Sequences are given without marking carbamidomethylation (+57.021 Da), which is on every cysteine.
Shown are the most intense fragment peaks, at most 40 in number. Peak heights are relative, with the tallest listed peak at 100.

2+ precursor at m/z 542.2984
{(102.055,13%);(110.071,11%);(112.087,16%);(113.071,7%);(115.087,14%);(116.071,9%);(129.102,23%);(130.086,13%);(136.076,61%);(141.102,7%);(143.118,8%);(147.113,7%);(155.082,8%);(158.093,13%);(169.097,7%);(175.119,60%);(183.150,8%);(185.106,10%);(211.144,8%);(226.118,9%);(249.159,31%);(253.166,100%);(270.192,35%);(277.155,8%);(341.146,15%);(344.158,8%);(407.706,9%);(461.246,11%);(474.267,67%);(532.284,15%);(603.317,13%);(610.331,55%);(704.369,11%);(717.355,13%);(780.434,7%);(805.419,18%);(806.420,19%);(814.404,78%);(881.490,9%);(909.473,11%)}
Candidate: LRPGADLGER
ID confidence: confident, 99%
Calculated mass: 1082.5833 Da; Backbone bonds with an ion: 5 of 9; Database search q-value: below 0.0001; From protein: Bifunctional protein GlmU (glmU, Q7WE21); Protein positions: 333-342; Organism: Bordetella bronchiseptica; Precursor neutral mass: 1082.582 Da; Residues whose order the peaks leave open: L1-R2, G4-D6, L7-G8
Fragment matches: 102.06 (imm(E)) | 112.09 (imm(R-17)) | 155.08 (internal PG) | 158.09 (y1-17) | 175.12 (y1) | 226.12 (internal PGA) | 253.17 (b2-17) | 270.19 (b2) | 341.15 (internal PGAD) | 344.16 (y3-17) | 407.71 (y8^2) | 474.27 (y4) | 610.33 (b6) | 717.36 (y7) | 780.43 (b8) | 814.40 (y8) | 881.49 (a9) | 909.47 (b9)
Probable second peptide in the scan: LYTTAAGSAAR [z=2] - 277.16 (b2) | 461.25 (y5) | 532.28 (y6) | 603.32 (y7) | 704.37 (y8) | 805.42 (y9)

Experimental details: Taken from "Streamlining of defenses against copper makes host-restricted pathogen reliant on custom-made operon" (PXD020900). Sample source (organism): Bordetella bronchiseptica. The sample: material: cells; medium: Stainer-Scholte medium. Protein digestion was performed with trypsin. For these measurements the instrument was Q Exactive.